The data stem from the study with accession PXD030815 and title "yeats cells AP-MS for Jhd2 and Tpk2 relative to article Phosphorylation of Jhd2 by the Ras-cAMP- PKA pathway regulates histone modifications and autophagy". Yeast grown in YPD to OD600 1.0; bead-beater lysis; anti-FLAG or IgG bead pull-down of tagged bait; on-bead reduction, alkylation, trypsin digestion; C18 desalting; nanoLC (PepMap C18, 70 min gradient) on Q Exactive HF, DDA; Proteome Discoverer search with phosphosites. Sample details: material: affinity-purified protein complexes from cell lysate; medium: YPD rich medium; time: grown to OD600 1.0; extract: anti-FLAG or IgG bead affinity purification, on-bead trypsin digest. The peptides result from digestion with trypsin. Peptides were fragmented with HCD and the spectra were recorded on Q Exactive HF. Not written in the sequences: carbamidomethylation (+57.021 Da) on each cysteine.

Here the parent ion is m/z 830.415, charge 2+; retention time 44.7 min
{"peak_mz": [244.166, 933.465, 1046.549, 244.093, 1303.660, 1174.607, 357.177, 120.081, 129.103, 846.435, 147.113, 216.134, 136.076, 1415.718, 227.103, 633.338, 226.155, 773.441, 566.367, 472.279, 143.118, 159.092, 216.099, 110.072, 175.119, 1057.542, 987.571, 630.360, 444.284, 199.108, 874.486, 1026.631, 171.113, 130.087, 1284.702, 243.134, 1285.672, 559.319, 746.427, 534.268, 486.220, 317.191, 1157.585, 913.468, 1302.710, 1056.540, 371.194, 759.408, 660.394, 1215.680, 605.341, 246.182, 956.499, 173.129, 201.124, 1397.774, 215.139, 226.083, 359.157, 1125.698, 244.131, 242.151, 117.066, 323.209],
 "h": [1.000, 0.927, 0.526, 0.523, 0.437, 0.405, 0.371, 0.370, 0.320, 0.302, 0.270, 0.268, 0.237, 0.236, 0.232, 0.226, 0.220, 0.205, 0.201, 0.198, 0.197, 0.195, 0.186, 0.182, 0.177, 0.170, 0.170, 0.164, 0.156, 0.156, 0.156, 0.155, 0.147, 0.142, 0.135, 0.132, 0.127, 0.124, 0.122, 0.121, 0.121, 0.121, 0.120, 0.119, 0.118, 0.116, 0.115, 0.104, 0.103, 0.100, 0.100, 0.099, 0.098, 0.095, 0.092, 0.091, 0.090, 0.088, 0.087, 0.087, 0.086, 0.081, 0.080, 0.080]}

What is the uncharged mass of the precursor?
1658.815 Da, where the mass equals 2 times (m/z − 1.00728).

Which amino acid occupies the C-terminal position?
That is arginine (R).

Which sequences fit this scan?
NELEQLSSEALEAAR
Certainty: 99%

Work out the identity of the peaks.
y9 at 933.465, y10 at 1046.549, b2 at 244.093, y12 at 1303.660, y11 at 1174.607, b3 at 357.177, y8 at 846.435, a2 at 216.099, y1 at 175.119, y6 at 630.360, y5 at 559.319, b4 at 486.220, y3 at 317.191, y11-NH3 at 1157.585, internal LEQ at 371.194, b2-H2O at 226.083